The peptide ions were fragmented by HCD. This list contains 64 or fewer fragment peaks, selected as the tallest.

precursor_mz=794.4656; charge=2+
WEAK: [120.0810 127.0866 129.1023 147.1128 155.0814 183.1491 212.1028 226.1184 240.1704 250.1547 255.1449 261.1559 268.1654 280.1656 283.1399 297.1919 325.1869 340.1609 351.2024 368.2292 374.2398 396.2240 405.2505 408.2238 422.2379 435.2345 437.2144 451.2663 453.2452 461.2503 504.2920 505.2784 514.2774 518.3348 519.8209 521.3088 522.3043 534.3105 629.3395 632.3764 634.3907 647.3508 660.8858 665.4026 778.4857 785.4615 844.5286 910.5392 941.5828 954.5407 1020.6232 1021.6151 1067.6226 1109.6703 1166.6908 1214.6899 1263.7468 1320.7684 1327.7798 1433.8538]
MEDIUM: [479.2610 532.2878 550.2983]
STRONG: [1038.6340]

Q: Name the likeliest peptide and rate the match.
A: GPLGPGAPPPLLFLNK
How sure: secure, 98%
Runners-up: none

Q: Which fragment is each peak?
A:
  1038.6340 y_9
  532.2878 b_7-H2O
  550.2983 b_7
  479.2610 b_6
  1263.7468 y_12
  522.3043 a_7
  519.8209 y_9²⁺
  283.1399 int(GPGA)
  632.3764 y_12²⁺
  941.5828 y_8
  325.1869 b_4
  155.0814 b_2
  521.3088 y_4
  212.1028 int(GPG)
  261.1559 y_2
  297.1919 a_4
  226.1184 int(PGA)
  1109.6703 y_10
  1320.7684 y_13
  250.1547 b_3-H2O
  844.5286 y_7
  374.2398 y_3
  1067.6226 b_12
  127.0866 a_2
  1021.6151 y_9-NH3
  268.1654 b_3
  461.2503 b_6-H2O
  785.4615 precursor-H2O²⁺
  1166.6908 y_11
  954.5407 b_11
  660.8858 y_13²⁺
  518.3348 int(PPPLL)
  665.4026 int(PPPLLF)
  1214.6899 b_13
  634.3907 y_5
  422.2379 b_5
  647.3508 b_8
  129.1023 y_1-H2O
  1327.7798 b_14
  451.2663 a_6
  629.3395 b_8-H2O
  405.2505 int(PPPL)
  120.0810 F immonium
  240.1704 a_3
  1433.8538 y_14
  147.1128 y_1

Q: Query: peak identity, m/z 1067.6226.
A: It is b_12 at m/z 1067.6226: the first 12 residues (GPLGPGAPPPLL), charge 1+.

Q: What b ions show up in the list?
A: b2, b3, b4, b5, b6, b7, b8, b11, b12, b13 and b14.

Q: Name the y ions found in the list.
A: y1, y2, y3, y4, y5, y7, y8, y9, y10, y11, y12, y13 and y14.

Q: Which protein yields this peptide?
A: Reticulon-1 (RTN1, Q16799), residues 571 to 586.